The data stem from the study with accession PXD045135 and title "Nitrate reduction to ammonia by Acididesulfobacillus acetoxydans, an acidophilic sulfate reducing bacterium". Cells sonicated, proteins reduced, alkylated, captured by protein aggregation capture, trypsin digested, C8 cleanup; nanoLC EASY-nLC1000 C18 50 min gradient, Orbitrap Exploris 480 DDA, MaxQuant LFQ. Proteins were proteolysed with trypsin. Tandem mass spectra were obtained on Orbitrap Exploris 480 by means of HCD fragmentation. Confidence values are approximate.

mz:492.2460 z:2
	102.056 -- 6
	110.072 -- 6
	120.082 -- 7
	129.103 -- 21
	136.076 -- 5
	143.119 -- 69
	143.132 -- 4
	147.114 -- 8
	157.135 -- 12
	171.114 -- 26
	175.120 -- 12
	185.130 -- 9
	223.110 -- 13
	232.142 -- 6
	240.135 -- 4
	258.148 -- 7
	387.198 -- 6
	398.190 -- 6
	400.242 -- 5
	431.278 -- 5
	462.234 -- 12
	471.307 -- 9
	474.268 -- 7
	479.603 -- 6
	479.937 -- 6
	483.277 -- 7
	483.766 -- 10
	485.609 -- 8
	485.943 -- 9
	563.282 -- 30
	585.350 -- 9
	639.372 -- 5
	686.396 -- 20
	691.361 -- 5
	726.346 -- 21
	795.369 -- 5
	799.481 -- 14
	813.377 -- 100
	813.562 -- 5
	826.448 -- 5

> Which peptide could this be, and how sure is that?
* AVSYTTEGR (99%)

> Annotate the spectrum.
102.056 = imm E | 136.076 = imm Y | 143.119 = a2 | 171.114 = b2 | 175.120 = y1 | 223.110 = y4-NH3++ | 232.142 = y2 | 240.135 = b3-H2O | 258.148 = b3 | 398.190 = y7-H2O++ | 462.234 = y4 | 563.282 = y5 | 726.346 = y6 | 795.369 = y7-H2O | 813.377 = y7

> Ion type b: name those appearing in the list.
b2 and b3.

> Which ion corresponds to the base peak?
m/z: 813.377 | Ion: y7 | Description: the last 7 residues (SYTTEGR), charge 1+

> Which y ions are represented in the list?
y1, y2, y4, y5, y6 and y7.

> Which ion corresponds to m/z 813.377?
The annotation at m/z 813.377 is y7, which stands for the last 7 residues (SYTTEGR), charge 1+.